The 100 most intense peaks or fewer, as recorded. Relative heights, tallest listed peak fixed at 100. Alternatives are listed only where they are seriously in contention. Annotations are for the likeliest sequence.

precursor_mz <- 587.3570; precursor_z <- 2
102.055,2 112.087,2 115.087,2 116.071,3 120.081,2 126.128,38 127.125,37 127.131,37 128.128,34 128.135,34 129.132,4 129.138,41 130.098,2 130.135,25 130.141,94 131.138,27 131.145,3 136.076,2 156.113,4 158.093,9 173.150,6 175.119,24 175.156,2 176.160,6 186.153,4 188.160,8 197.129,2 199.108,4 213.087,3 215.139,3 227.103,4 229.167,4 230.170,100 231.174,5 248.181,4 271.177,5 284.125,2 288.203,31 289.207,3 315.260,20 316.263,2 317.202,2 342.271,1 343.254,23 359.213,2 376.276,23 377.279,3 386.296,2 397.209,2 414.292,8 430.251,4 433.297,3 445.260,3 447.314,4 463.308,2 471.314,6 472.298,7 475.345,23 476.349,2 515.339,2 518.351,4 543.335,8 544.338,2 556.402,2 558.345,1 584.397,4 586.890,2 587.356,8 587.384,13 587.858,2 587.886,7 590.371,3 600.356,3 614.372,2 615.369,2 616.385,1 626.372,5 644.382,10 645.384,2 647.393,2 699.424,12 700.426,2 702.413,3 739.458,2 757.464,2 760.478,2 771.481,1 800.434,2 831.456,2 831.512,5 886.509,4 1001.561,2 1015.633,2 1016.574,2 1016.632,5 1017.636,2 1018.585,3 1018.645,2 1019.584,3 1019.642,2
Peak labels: 175.119 [y1 +R], 288.203 [y2 +L], 702.413 [y6], 831.456 [y7 +E], 343.254 [b1 +(tmt)-I], 472.298 [b2 +E], 543.335 [b3 +A], 644.382 [b4 +T], 757.464 [b5 +I], 886.509 [b6 +E], 158.093 [y1-NH3], 271.177 [y2-NH3], 626.372 [b4-H2O], 739.458 [b5-H2O], 315.260 [a1], 515.339 [a3], 616.385 [a4], 587.356 [p++], 102.055 [imm. E], 112.087 [imm. R-NH3], 230.170 [tag ion], 126.128 [reporter ion], 127.125 [reporter ion], 127.131 [reporter ion], 128.128 [reporter ion], 128.135 [reporter ion], 129.132 [reporter ion], 129.138 [reporter ion], 130.135 [reporter ion], 130.141 [reporter ion], 131.138 [reporter ion], 131.145 [reporter ion], 231.174 [tag ion isotope], 289.207 [y2 isotope], 316.263 [a1 isotope], 544.338 [b3 isotope], 587.858 [p++ isotope], 645.384 [b4 isotope]
First choice: (tmt)-IEATIELR
Posterior probability: 99%
Modifications: a TMT 6/10/11-plex tag on the N-terminus | Formula: C49[13C]4H93N12[15N]O16 | Calculated mass: 1172.6968 Da | Share of listed intensity explained: 73% | Cleavages seen: 7 of 7 | Protein's organism: Emiliania huxleyi | Order not fixed by the main ion series: none

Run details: Sample: Emiliania huxleyi. The proteins underwent trypsin digestion. Recorded with HCD fragmentation (instrument: Q Exactive HF).